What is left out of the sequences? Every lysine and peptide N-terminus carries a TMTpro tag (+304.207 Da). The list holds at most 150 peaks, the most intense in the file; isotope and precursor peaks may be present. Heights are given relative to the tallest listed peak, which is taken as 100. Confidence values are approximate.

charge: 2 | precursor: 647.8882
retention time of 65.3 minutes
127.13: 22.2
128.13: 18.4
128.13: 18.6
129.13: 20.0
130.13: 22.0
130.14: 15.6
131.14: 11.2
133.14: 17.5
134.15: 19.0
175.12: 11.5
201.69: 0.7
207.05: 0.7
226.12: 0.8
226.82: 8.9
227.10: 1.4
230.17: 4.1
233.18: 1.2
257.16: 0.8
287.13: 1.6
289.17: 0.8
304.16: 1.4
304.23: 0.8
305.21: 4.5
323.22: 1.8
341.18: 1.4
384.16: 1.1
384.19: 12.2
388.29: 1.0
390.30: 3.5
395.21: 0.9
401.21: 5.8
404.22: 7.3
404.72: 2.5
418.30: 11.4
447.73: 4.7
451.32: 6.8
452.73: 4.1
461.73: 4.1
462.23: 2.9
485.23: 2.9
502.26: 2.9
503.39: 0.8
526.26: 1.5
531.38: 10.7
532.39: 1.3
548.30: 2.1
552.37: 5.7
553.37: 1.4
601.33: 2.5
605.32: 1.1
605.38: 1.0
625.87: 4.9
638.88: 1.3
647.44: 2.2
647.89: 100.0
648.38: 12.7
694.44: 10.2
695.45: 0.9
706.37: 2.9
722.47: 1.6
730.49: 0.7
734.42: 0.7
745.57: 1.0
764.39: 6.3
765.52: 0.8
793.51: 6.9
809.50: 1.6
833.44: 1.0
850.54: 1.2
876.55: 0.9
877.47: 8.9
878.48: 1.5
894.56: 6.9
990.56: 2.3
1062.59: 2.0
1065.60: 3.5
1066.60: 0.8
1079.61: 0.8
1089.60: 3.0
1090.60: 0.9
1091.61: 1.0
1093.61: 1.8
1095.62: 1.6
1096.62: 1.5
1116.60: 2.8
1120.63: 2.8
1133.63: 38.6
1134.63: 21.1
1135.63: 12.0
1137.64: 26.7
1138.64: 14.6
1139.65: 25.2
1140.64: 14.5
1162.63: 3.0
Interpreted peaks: 175.12 is y1; 304.16 is y2; 401.21 is y3; 502.26 is y4; 601.33 is y5; 764.39 is y6; 877.47 is y7; 418.30 is b1; 531.38 is b2; 694.44 is b3; 793.51 is b4; 894.56 is b5; 287.13 is y2-17; 384.19 is y3-17; 485.23 is y4-17; 876.55 is b5-18; 390.30 is a1; 503.39 is a2; 765.52 is a4; 638.88 is precursor-18^2+; 647.89 is precursor^2+; 305.21 is whole tag; 127.13 is tag reporter; 128.13 is tag reporter; 128.13 is tag reporter; 129.13 is tag reporter; 130.13 is tag reporter; 130.14 is tag reporter; 131.14 is tag reporter; 133.14 is tag reporter; 134.15 is tag reporter; 532.39 is b2 iso1; 648.38 is precursor^2+ iso1; 695.45 is b3 iso1; 878.48 is y7 iso1
Peptide call: LIYVTPER, 0.85; alternatively LLYVTPER, 0.15
These differ only by I and L, which have the same mass.
Molecular formula: C54[13C]7H100N12[15N]2O16; Theoretical neutral mass: 1293.7617 Da; Error: +0.1 ppm; Order not shown by the fragments: none

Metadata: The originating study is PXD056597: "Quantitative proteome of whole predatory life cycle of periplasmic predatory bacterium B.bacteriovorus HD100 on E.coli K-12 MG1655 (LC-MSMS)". Species: Bdellovibrio bacteriovorus HD100. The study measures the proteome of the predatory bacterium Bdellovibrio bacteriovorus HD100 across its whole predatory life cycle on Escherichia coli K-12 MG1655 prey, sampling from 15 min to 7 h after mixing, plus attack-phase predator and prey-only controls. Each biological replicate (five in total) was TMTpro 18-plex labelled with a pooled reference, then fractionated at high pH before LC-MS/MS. Experimental condition: strain: HD100 and K-12 MG1655; material: cell pellet; genotype: wild type; medium: Ca/HEPES buffer. Proteins were cut into peptides with trypsin. The data come from Orbitrap Fusion Lumos.